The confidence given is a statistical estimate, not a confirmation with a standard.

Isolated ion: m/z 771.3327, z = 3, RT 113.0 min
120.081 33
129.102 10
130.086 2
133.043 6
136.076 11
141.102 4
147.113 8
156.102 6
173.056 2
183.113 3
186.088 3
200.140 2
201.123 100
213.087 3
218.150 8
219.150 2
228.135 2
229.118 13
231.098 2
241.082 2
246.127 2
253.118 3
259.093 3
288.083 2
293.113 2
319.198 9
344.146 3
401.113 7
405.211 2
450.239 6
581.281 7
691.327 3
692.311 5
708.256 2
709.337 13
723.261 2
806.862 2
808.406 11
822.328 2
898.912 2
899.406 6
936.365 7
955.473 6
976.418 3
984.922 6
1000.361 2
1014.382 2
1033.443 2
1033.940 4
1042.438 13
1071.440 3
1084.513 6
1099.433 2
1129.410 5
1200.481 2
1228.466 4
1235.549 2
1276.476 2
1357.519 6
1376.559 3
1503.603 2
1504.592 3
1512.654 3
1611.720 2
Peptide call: DIDGDGQVNYEEFVQMMTAK with a sodium ion in place of a proton (+21.982 Da) (unlocalised)
Confidence: strong, 90%
Precursor neutral mass: 2310.976 Da
Peak annotations:
120.081 33 Imm-F
129.102 10 y_1-H2O
130.086 2 y_1-NH3
133.043 6 unknown
136.076 11 Imm-Y
141.102 4 unknown
147.113 8 y_1
156.102 6 unknown
173.056 2 int. DG
183.113 3 unknown
186.088 3 int. GQ
200.140 2 y_2-H2O
201.123 100 a_2
213.087 3 unknown
218.150 8 y_2
219.150 2 unknown
228.135 2 int. QV
229.118 13 b_2
231.098 2 unknown
241.082 2 unknown
246.127 2 unknown
253.118 3 unknown
259.093 3 unknown
288.083 2 int. DGD
293.113 2 unknown
319.198 9 y_3
344.146 3 b_3
401.113 7 unknown
405.211 2 unknown
450.239 6 y_4
581.281 7 y_5
691.327 3 y_6-H2O
692.311 5 y_6-NH3
708.256 2 unknown
709.337 13 y_6
723.261 2 unknown
806.862 2 unknown
808.406 11 y_7
822.328 2 unknown
898.912 2 y_15^2+
899.406 6 unknown
936.365 7 unknown
955.473 6 y_8
976.418 3 y_17-NH3^2+
984.922 6 y_17^2+
1000.361 2 unknown
1014.382 2 unknown
1033.443 2 y_18-H2O^2+
1033.940 4 y_18-NH3^2+
1042.438 13 y_18^2+
1071.440 3 unknown
1084.513 6 y_9
1099.433 2 unknown
1129.410 5 unknown
1200.481 2 a_11
1228.466 4 b_11
1235.549 2 y_10
1276.476 2 unknown
1357.519 6 b_12
1376.559 3 unknown
1503.603 2 unknown
1504.592 3 b_13
1512.654 3 y_12
1611.720 2 y_13

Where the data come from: Proteins were cut into peptides with Asp-N. These are HCD spectra acquired on Orbitrap Exploris 480.